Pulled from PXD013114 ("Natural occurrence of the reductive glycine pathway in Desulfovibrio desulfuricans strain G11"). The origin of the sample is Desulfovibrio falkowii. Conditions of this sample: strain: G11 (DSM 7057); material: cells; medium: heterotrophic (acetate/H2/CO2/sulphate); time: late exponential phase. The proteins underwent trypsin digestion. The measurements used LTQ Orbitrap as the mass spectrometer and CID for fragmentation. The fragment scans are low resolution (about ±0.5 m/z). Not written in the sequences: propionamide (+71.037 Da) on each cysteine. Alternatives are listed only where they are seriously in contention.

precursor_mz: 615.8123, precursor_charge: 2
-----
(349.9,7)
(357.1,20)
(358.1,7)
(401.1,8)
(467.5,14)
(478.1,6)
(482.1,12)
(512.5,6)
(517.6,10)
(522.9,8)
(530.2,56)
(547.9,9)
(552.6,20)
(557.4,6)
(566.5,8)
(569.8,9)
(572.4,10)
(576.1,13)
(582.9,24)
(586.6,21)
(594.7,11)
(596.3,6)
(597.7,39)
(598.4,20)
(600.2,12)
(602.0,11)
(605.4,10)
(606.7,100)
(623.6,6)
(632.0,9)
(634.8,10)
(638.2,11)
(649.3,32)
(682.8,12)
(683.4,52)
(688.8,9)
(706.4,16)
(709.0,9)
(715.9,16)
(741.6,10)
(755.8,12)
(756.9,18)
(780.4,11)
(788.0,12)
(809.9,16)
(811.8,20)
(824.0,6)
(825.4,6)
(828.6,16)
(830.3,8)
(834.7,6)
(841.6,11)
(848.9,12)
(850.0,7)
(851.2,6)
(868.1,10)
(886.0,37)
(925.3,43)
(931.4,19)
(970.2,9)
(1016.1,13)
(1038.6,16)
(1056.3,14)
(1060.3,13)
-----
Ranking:
1. GIETFTYLMR (prob. 99%)
Modified residues: none
Explained intensity: 34%
Bonds covered: 7 of 9
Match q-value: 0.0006
From protein: Pirin family protein (Defa_14880, A0ABQ0E8Y3)
Residues: 63-72
Residues whose order the peaks leave open: G1-I2, Y7-L8
Labelled peaks:
401.1 → b4
530.2 → b5-H2O
606.7 → precursor-H2O++
649.3 → b6
683.4 → y5
830.3 → y6
925.3 → b8
931.4 → y7
1056.3 → b9
1060.3 → y8